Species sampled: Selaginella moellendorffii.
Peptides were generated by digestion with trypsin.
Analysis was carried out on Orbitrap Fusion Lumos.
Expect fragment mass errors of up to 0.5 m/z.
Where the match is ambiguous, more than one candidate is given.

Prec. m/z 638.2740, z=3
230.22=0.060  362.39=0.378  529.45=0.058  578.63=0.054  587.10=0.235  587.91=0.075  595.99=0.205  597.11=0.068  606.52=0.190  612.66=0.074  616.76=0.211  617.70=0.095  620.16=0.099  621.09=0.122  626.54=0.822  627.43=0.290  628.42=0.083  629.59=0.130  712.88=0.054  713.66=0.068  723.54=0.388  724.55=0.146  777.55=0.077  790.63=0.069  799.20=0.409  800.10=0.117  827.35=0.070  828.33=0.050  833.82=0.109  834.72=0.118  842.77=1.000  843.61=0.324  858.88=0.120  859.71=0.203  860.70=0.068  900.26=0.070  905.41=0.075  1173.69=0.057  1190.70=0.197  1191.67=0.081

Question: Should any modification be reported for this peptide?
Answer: No reportable modification.

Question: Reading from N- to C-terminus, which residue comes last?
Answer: Arginine [R].

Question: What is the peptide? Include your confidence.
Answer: NDSGDYHASDQPPPQER
ID confidence: 0.99
Close rivals: none in contention

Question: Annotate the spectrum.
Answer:
529.45: y4
626.54: y5
723.54: y6
362.39: y6++
712.88: y12++
799.20: y14++
842.77: y15++
900.26: y16++
230.22: b2
1190.70: b11
595.99: b11++
1173.69: b11-NH3
587.10: b11-H2O++
627.43: y5 13C
724.55: y6 13C
1191.67: b11 13C

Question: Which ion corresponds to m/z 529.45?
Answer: What appears at m/z 529.45 is y4, namely the last 4 residues (PQER), charge 1+.